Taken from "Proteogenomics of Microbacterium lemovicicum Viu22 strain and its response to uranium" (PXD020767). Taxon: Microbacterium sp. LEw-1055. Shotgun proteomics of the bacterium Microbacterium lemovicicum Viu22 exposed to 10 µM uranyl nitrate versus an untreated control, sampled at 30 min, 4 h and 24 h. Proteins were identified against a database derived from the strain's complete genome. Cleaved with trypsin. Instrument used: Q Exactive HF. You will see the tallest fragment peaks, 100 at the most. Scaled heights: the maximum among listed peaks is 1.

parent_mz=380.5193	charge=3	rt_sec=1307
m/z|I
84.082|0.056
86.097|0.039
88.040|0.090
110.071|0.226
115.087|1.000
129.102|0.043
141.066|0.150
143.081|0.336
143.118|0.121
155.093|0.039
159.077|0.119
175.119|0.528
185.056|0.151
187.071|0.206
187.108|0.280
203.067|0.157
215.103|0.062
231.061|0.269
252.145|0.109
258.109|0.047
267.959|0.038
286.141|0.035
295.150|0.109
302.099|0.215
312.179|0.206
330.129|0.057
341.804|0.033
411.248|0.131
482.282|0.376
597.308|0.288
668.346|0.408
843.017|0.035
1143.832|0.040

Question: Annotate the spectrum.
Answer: 175.119 -> y1+ | 312.179 -> y2+ | 411.248 -> y3+ | 482.282 -> y4+ | 597.308 -> y5+ | 668.346 -> y6+ | 143.081 -> b2+ | 258.109 -> b3+ | 295.150 -> y2-NH3+ | 115.087 -> a2+ | 159.077 -> internal-AD-CO | 187.071 -> internal-AD | 187.108 -> internal-DV-CO | 203.067 -> internal-DD-CO | 215.103 -> internal-DV | 231.061 -> internal-DD | 286.141 -> internal-DVA | 302.099 -> internal-ADD | 330.129 -> internal-DDV | 88.040 -> immonium D | 110.071 -> immonium H

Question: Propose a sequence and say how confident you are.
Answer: AADDVADAVHR (0.99)

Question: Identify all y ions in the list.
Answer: y1, y2, y3, y4, y5 and y6.

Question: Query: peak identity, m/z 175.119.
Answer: It is y1+ at m/z 175.119: the last residue (R), charge 1+.

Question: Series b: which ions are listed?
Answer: b2 and b3.